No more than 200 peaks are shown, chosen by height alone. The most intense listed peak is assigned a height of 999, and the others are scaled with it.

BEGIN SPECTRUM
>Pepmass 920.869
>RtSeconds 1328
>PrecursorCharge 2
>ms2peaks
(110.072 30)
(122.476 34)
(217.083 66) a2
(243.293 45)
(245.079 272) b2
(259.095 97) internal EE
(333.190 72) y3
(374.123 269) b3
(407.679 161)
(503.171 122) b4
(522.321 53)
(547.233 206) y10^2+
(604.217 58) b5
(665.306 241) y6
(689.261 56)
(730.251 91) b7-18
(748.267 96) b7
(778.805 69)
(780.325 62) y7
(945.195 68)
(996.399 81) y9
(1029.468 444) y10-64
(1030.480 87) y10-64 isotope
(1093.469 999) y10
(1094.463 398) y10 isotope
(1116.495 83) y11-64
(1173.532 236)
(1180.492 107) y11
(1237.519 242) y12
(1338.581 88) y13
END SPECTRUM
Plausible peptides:
1. DEEETGSPSEDGM[+15.9949]QSAR (prob. 99%)
Chemical formula: C69H109N21O36S
Theoretical neutral mass: 1839.7065 Da
Bond coverage: 10 of 16
Protein: Periodic tryptophan protein 1 homolog (PWP1, Q13610)
Order not fixed by the main ion series: D1-E2, S9-E10, G12-Q14, S15-R17

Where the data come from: Taxon: Homo sapiens. MS/MS fragmentation: HCD.